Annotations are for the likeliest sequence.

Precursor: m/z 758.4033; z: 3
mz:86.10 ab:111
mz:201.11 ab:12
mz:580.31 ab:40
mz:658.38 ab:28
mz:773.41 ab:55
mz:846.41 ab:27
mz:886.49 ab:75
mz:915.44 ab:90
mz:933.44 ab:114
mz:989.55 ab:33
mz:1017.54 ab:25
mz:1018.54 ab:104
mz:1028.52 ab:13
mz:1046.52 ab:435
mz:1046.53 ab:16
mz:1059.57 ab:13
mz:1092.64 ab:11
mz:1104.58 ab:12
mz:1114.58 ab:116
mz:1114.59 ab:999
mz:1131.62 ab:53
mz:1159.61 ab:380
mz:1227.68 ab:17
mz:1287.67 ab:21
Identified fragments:
* 658.38 = y(5)
* 773.41 = y(6) +D
* 886.49 = y(7) +L
* 1017.54 = y(8) +M
* 1114.59 = y(9) +P
* 1227.68 = y(10) +I
* 846.41 = b(8)
* 933.44 = b(9) +S
* 1046.52 = b(10) +L
* 1159.61 = b(11) +I
* 580.31 = b(11)^2
* 915.44 = b(9)-18
* 1028.52 = b(10)-18
* 1018.54 = a(10)
* 1131.62 = a(11)
* 86.10 = imm(L/I)
First choice: RFGLEGGESLIPMLDELIQR
Reliability: high, 90%
Theoretical neutral mass: 2272.1886 Da
Precursor mass error: -0.2 ppm
Matched intensity: 92%

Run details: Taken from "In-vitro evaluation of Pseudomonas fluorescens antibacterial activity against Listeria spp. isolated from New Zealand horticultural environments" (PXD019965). The sample under study is from Pseudomonas fluorescens. The sample: material: cells; medium: BHI broth; time: 24 h growth; extract: whole-cell lysate, tryptic digest. Digestion protease: trypsin. Instrument = TripleTOF 6600.